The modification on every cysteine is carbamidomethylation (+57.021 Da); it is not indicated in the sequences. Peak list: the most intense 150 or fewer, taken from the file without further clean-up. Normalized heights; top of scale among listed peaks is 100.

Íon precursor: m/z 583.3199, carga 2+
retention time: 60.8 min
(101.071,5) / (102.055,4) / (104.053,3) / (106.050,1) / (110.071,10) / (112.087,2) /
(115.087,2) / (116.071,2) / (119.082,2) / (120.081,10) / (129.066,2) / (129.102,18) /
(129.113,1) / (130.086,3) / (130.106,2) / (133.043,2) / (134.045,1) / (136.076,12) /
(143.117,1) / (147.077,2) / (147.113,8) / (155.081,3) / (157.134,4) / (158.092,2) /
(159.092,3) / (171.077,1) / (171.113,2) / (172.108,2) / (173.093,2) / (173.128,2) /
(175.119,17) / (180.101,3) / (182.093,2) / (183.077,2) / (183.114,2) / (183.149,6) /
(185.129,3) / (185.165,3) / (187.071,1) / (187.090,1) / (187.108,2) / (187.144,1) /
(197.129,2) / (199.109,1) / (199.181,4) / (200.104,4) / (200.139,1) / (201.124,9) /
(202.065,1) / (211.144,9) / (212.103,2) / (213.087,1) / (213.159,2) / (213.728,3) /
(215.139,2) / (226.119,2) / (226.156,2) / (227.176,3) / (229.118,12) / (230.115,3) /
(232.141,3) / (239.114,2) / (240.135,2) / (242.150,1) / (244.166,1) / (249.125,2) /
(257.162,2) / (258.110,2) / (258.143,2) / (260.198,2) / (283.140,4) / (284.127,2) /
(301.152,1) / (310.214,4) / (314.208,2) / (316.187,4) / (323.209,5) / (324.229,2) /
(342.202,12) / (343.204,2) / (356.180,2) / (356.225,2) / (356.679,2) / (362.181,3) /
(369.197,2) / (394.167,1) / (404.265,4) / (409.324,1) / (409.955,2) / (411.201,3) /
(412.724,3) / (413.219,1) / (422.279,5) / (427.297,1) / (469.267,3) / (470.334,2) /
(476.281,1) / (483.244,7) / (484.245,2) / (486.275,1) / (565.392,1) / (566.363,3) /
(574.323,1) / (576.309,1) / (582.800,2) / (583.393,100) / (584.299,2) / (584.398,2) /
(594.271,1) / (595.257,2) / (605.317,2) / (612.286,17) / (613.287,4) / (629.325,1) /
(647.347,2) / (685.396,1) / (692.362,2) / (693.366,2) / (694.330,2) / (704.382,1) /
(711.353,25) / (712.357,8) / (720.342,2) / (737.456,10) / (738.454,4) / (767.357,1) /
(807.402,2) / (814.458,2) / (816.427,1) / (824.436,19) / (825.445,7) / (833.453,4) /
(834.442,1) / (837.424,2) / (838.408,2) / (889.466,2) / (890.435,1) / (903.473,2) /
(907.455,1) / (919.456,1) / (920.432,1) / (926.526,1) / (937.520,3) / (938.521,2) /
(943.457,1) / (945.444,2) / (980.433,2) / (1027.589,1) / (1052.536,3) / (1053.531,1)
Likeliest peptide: LDILVENHGR
Estimated probability: 0.99
Next best: none close
Calculated mass: 1164.6251 Da
Intensity explained: 33%
Bond coverage: 9 of 9
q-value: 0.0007
Precursor neutral mass: 1164.625 Da
Peak identities:
175.119 y1 +R
232.141 y2 +G
369.197 y3 +H
483.244 y4 +N
612.286 y5 +E
711.353 y6 +V
356.180 y6(2+)
824.436 y7 +L
412.724 y7(2+)
937.520 y8 +I
469.267 y8(2+)
1052.536 y9 +D
229.118 b2 +LD
342.202 b3 +I
158.092 y1-NH3
594.271 y5-H2O
595.257 y5-NH3
694.330 y6-NH3
807.402 y7-NH3
201.124 a2
314.208 a3
102.055 imm. E
110.071 imm. H
112.087 imm. R-NH3
129.113 imm. R
343.204 b3+i
356.679 y6(2+)+i
484.245 y4+i
613.287 y5+i
712.357 y6+i
825.445 y7+i
938.521 y8+i
1053.531 y9+i

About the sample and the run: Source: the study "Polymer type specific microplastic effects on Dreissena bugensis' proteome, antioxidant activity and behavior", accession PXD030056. Organism of origin: Dreissena rostriformis bugensis. Sample conditions: material: digestive gland. The sample was digested using trypsin. Data were collected on Q Exactive HF-X.